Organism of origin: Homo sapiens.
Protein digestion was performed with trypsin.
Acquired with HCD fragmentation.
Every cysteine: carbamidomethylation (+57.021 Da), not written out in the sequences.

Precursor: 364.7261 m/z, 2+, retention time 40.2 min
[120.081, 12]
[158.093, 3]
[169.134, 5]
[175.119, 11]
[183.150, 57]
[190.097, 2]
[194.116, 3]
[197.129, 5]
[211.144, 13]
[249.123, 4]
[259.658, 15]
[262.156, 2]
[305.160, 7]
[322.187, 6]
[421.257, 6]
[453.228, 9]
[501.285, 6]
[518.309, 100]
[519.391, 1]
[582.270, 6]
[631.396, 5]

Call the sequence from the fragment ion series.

Given a precursor m/z of 364.7261 and a charge of 2+, the neutral mass equals 727.438 Da.

y ladder, read from the C-terminal end, beginning with water plus a proton (19.018):
y1 175.119: +156.101 = R
y2 322.187: +147.068 = F
y3 421.257: +99.070 = V
y4 518.309: +97.052 = P
y5 631.396: +113.087 = L/I
Subtract the last y ion from the whole peptide (MH+): 97.05 = P

The match is the peptide PLPVFR. Its calculated mass is 727.438 Da. The mass differences alone cannot distinguish L from I.

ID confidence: confident
Annotation:
mz,ion
175.12,y1
322.19,y2
421.26,y3
518.31,y4
259.66,y4(2+)
631.40,y5
211.14,b2
158.09,y1-NH3
305.16,y2-NH3
501.29,y4-NH3
183.15,a2
169.13,internal PV-CO
197.13,internal PV
120.08,imm(F)